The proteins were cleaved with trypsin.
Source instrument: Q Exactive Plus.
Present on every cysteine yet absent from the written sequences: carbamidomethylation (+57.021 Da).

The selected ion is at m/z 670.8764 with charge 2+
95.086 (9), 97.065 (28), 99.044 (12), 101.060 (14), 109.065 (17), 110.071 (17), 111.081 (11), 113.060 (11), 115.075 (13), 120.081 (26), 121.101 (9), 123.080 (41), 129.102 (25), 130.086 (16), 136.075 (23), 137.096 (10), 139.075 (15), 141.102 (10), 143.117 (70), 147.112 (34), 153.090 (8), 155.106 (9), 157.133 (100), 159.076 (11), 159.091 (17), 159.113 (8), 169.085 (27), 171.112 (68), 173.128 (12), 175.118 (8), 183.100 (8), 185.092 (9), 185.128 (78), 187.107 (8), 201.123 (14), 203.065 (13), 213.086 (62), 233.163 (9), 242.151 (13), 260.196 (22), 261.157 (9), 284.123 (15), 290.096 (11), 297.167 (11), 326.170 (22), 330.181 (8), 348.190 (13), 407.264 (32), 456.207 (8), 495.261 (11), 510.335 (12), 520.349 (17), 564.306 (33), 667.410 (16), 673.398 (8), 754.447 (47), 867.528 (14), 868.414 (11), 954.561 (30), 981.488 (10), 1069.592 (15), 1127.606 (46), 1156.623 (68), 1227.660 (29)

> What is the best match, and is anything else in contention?
#1 IASDSLSFLFIK	0.99

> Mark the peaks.
147.112	y1
260.196	y2
407.264	y3
520.349	y4
667.410	y5
754.447	y6
867.528	y7
954.561	y8
1069.592	y9
1156.623	y10
1227.660	y11
185.128	b2
129.102	y1-H2O
130.086	y1-NH3
456.207	b5-H2O
157.133	a2
290.096	int SDS
330.181	int LSF-H2O
348.190	int LSF
495.261	int SFLF
120.081	imm. F

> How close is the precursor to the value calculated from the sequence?
The m/z should be 670.8767 in theory, so the error is -0.4 ppm.